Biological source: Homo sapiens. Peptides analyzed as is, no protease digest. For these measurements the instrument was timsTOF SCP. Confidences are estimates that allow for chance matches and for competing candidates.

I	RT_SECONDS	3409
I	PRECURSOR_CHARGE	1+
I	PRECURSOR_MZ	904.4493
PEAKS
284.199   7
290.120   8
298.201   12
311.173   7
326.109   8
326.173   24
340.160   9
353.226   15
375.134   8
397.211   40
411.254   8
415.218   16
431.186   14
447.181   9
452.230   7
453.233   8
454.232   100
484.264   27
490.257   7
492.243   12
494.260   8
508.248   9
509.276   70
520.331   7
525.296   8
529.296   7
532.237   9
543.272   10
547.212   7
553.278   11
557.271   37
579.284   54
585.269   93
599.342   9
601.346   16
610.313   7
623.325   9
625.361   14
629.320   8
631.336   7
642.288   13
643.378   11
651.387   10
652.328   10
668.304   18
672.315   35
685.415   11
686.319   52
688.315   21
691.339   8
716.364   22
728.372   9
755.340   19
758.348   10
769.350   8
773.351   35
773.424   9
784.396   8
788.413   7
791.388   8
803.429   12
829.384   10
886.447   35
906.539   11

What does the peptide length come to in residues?
A total of 9 residues.

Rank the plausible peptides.
  DPLAGMTSL [secure]

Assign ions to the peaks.
508.248 [y5] | 579.284 [y6 +A] | 326.173 [b3 +DPL] | 397.211 [b4 +A] | 454.232 [b5 +G] | 585.269 [b6 +M] | 686.319 [b7 +T] | 773.351 [b8 +S] | 668.304 [b7-H2O] | 755.340 [b8-H2O] | 557.271 [a6] | 886.447 [precursor-H2O] | 290.120 [GMT internal]

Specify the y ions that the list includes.
y5 and y6.

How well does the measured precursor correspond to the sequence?
The theoretical m/z is 904.4444, which gives an error of +5.4 ppm.

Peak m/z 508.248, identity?
The identity of the m/z 508.248 peak is y5: the last 5 residues (GMTSL), charge 1+.